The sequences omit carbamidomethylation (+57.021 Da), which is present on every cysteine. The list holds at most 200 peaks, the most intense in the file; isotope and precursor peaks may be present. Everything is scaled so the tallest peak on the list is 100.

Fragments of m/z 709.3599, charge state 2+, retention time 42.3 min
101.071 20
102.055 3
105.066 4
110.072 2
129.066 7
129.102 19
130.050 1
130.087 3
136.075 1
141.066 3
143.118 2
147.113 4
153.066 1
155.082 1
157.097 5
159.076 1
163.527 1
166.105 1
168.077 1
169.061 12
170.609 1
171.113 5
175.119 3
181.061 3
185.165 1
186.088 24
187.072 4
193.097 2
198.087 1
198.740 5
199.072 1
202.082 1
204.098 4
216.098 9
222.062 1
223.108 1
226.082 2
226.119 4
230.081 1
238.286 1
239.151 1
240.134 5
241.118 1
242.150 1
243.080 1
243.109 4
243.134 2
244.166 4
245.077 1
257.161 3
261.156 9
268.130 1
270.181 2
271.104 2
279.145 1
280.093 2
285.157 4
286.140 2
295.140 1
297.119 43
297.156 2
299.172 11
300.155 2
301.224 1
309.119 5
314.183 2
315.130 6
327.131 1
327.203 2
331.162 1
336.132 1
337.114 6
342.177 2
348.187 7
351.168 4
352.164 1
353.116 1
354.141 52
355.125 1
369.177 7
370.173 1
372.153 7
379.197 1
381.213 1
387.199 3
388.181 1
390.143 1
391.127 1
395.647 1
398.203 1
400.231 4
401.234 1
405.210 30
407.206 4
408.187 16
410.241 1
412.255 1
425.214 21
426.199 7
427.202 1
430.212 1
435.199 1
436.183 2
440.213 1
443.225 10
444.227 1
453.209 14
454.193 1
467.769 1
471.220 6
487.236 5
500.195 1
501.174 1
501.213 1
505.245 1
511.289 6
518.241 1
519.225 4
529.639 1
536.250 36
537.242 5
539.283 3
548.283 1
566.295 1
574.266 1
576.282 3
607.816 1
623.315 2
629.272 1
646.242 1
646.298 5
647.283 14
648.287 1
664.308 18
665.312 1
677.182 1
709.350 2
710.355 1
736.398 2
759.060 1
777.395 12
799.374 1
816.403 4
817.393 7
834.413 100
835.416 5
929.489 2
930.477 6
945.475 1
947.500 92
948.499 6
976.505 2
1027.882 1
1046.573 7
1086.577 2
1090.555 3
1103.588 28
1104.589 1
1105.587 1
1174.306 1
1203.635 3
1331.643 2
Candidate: EGQGVIGLQMGSNK
Confidence: 99%
Modified residues: none
Molecular formula: C58H100N18O21S
Calculated monoisotopic mass: 1416.7031 Da
Explained intensity: 74%
Backbone bonds with an ion: 12 of 13
Residues whose order the peaks leave open: E1-G2
Explained peaks: 834.413 y8; 947.500 y9; 354.141 b4-H2O; 297.119 b3-H2O; 536.250 y5; 405.210 y4; 1103.588 y11; 186.088 int. GQ; 101.071 Imm-Q; 129.102 y1-H2O; 664.308 y6; 647.283 y6-NH3; 453.209 b5-H2O; 169.061 b2-H2O; 777.395 y7; 299.172 int. GLQ; 443.225 a5; 261.156 y2; 348.187 y3; 372.153 b4; 817.393 y8-NH3; 1046.573 y10; 948.499 y9 iso1; 930.477 y9-NH3; 315.130 b3; 471.220 b5; 646.298 y6-H2O; 835.416 y8 iso1; 171.113 int. IG; 157.097 int. GV; 285.157 int. QGV; 243.109 int. GQG; 187.072 b2; 519.225 y5-NH3; 147.113 y1; 816.403 y8-H2O; 130.087 y1-NH3; 102.055 a1; 387.199 y4-H2O; 623.315 b7-H2O; 929.489 y9-H2O; 327.203 int. GVIG; 270.181 int. GVI; 736.398 b8-H2O; 342.177 int. GQGV; 143.118 int. IG-CO; 430.212 int. GLQM; 454.193 b5-NH3; 412.255 int. IGLQ; 355.125 b4-NH3; 242.150 int. LQ; 390.143 int. MGSN; 566.295 b6-H2O; 202.082 int. SN; 331.162 y3-NH3; 607.816 y12-NH3 2+; 518.241 y5-H2O; 388.181 y4-NH3; 665.312 y6 iso1; 159.076 a2; 648.287 y6-NH3 iso1; 444.227 a5 iso1; 1104.589 y11 iso1

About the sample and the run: Sample organism: Schistosoma mansoni. The sample: material: esophageal fragment; time: adult, 45 days after mouse infection. The peptides come from proteins digested with trypsin.